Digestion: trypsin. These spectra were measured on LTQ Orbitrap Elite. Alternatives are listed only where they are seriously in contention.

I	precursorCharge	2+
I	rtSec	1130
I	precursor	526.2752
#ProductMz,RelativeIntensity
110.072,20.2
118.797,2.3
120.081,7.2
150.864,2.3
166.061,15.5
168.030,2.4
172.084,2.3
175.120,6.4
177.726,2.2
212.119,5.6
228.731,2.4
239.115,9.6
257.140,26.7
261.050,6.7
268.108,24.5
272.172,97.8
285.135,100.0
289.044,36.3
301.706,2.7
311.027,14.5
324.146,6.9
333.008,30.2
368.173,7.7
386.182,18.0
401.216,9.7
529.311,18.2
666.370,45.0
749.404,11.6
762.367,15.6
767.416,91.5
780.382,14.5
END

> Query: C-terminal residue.
R, that is, arginine.

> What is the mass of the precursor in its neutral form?
1050.536 Da, found by subtracting 1.00728 from the m/z and multiplying the difference by 2.

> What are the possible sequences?
FHTHKEPR
Confidence in the match: confident

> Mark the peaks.
- y1, 175.12
- y2, 272.17
- y3, 401.22
- y4, 529.31
- y5, 666.37
- y6, 767.42
- b2, 285.14
- b3, 386.18
- b6, 780.38
- y6-H2O, 749.40
- b3-H2O, 368.17
- b6-H2O, 762.37
- a2, 257.14
- internal HT, 239.12
- imm. H, 110.07
- imm. F, 120.08

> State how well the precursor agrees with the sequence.
We calculate m/z 526.2752, so the error is -0.1 ppm.